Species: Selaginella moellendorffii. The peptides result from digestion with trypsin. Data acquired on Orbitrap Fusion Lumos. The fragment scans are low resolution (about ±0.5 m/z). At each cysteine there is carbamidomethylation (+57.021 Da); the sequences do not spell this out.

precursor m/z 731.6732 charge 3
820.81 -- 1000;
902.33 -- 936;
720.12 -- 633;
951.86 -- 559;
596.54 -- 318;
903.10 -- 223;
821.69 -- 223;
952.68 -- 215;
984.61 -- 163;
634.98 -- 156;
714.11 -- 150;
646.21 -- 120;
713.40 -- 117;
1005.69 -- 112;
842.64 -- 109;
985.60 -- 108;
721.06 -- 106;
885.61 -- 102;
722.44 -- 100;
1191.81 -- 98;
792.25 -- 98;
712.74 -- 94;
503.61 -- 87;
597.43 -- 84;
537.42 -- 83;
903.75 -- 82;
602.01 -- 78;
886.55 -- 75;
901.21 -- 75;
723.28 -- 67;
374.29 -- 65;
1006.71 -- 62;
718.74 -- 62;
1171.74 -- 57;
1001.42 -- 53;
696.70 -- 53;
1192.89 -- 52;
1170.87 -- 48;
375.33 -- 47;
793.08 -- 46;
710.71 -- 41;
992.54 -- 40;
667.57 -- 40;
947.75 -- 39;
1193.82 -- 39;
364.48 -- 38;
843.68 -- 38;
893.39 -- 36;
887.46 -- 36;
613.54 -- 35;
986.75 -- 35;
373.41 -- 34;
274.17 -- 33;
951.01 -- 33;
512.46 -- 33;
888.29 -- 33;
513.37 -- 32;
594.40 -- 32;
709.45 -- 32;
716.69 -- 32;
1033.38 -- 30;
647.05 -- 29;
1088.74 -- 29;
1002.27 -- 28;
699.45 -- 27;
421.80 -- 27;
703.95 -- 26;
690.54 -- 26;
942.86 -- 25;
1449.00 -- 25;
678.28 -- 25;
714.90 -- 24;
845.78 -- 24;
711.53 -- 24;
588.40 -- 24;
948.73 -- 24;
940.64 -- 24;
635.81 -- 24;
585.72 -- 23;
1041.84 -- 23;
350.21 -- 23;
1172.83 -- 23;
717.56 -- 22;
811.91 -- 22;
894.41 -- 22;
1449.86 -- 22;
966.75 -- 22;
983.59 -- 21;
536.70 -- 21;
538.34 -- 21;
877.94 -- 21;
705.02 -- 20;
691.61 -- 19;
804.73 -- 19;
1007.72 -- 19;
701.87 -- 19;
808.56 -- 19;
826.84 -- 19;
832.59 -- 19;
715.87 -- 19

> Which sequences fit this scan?
QYVYGEYVWYDNTHTVR [99%]

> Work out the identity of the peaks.
512.46 y4; 613.54 y5; 842.64 y7; 1005.69 y8; 503.61 y8++; 1191.81 y9; 596.54 y9++; 646.21 y10++; 792.25 y12++; 820.81 y13++; 902.33 y14++; 951.86 y15++; 634.98 y15+++; 1033.38 y16++; 903.75 b7; 373.41 b3-H2O; 537.42 b4-NH3; 722.44 b6-H2O; 885.61 b7-H2O; 984.61 b8-H2O; 538.34 b4-NH3 iso1; 843.68 y7 iso1; 985.60 b8-H2O iso1; 1006.71 y8 iso1; 1192.89 y9 iso1

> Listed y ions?
y4, y5, y7, y8, y9, y10, y12, y13, y14, y15 and y16.

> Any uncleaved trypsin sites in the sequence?
None present.

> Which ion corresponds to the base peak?
The signal at m/z 820.81 is annotated y13++: the last 13 residues (GEYVWYDNTHTVR), charge 2+.